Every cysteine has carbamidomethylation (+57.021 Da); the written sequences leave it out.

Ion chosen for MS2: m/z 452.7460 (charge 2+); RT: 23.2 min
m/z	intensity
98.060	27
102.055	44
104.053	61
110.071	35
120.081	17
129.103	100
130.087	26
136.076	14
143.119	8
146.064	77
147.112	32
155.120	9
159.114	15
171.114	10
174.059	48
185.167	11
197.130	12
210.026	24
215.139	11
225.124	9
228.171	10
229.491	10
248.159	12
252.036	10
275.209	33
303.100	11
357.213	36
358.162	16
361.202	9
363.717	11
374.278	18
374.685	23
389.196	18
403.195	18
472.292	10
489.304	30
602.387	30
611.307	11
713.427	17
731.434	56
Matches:
1. (+42.01)-MEIDVKK, 99%
PTMs: acetylation on the N-terminus
Chemical formula: C39H69N9O13S
Precursor error: +4.3 ppm
Matched intensity: 66%
Neutral mass: 903.477 Da
Peak assignments:
m/z 102.055: Imm-E
m/z 104.053: Imm-M
m/z 129.103: y1-H2O
m/z 130.087: y1-NH3
m/z 146.064: a1
m/z 147.112: y1
m/z 174.059: b1
m/z 228.171: int. VK
m/z 275.209: y2
m/z 303.100: b2
m/z 357.213: y6-H2O++
m/z 358.162: int. EID
m/z 374.278: y3
m/z 489.304: y4
m/z 602.387: y5
m/z 713.427: y6-H2O
m/z 731.434: y6

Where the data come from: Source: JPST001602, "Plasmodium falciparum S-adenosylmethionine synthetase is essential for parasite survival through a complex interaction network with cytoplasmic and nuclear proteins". The sample: organism: Plasmodium falciparum; strain: NF54; extract: streptavidin pull-down of biotinylated proteins; method: nanoLC-MS/MS Orbitrap Exploris 480 DDA positive mode. Cleavage enzyme: trypsin. Fragmentation: HCD.